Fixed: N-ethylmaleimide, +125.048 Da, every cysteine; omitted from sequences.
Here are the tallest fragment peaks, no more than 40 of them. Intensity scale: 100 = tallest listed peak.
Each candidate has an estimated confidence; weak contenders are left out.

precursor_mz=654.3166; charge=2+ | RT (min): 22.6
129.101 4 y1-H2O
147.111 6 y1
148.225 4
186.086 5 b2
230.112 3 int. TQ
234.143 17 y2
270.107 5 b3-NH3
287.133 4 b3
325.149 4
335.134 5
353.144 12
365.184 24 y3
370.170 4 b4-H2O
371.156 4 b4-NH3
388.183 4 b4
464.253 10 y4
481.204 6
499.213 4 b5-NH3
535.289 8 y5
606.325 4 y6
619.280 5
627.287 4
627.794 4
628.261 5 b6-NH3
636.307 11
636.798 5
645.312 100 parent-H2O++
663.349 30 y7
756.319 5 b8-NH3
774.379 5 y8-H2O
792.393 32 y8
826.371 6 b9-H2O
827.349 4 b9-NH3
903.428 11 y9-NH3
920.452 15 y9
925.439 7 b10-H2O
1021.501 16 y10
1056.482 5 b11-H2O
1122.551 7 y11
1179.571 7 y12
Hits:
* QGTTQEGAAVMSK [very high, 99%]
Mods: none | Elemental formula: C52H90N16O21S | Calculated mass: 1306.6187 Da | Error: -0.1 ppm | Backbone bonds with an ion: 12 of 12 | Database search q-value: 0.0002 | Residues whose order the peaks leave open: none

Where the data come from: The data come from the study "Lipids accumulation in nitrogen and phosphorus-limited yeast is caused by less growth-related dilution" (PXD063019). Species listed for the study: Yarrowia lipolytica and Rhodotorula toruloides. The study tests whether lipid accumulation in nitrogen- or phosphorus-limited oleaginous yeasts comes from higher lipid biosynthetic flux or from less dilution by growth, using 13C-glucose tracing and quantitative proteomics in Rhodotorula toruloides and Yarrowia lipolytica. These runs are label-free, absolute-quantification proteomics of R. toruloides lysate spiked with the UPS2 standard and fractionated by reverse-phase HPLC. Recorded for this sample: strain: IFO0880; material: cells; method: label-free data-dependent acquisition, Orbitrap Fusion Lumos. Proteins were proteolysed with trypsin. Peptides were fragmented with HCD.